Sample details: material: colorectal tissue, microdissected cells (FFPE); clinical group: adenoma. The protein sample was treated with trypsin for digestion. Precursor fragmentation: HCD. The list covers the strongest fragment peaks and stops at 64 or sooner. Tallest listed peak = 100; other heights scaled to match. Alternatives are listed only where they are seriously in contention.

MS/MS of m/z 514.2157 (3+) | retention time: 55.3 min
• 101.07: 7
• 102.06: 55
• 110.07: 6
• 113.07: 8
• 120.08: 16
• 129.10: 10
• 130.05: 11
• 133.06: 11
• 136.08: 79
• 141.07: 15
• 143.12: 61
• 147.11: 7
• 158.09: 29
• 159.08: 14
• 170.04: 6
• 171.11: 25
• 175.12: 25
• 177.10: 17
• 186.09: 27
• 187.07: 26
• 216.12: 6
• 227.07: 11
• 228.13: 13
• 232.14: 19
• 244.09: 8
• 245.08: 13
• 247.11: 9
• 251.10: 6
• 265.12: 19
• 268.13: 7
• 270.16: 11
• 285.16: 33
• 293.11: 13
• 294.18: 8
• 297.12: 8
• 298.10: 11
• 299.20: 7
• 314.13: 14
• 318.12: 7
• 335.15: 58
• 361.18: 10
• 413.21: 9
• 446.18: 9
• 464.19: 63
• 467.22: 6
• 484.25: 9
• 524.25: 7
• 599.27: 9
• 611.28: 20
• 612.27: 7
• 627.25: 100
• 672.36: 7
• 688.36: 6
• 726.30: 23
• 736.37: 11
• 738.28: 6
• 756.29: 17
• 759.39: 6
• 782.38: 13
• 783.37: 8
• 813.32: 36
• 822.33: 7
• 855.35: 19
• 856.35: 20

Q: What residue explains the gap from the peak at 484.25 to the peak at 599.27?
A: The interval measures 115.02 and matches aspartate (D), residue mass 115.03.

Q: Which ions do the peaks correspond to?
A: y1+ +R 175.12 | y2+ +C[Carbamidomethyl] 335.15 | y3+ +E 464.19 | y4+ +Y 627.25 | y4++ 314.13 | y5+ +E 756.29 | y6+ +G 813.32 | b2+ +NA 186.09 | b3+ +V 285.16 | b4+ +Q 413.21 | b5+ +A 484.25 | b6+ +D 599.27 | y2-NH3+ 318.12 | y3-H2O+ 446.18 | y5-H2O+ 738.28 | b3-NH3+ 268.13 | b5-NH3+ 467.22 | a2+ 158.09 | AV-CO internal 143.12 | AD-CO internal 159.08 | AV internal 171.11 | AD internal 187.07 | DE-H2O internal 227.07 | VQ internal 228.13 | DE internal 245.08 | EY-CO internal 265.12 | EY internal 293.11 | Imm-Q 101.07 | Imm-E 102.06 | Imm-Y 136.08

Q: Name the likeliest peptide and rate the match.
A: NAVQADEGEYEC[Carbamidomethyl]R
Certainty: 0.99

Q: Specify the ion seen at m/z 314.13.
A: m/z 314.13 is labelled y4++, which refers to the last 4 residues (YECR), charge 2+.

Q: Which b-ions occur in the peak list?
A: b2, b3, b4, b5 and b6.

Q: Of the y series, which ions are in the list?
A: y1, y2, y3, y4, y5 and y6.

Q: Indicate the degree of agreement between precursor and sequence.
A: The expected m/z is 514.2159, making the error -0.5 ppm.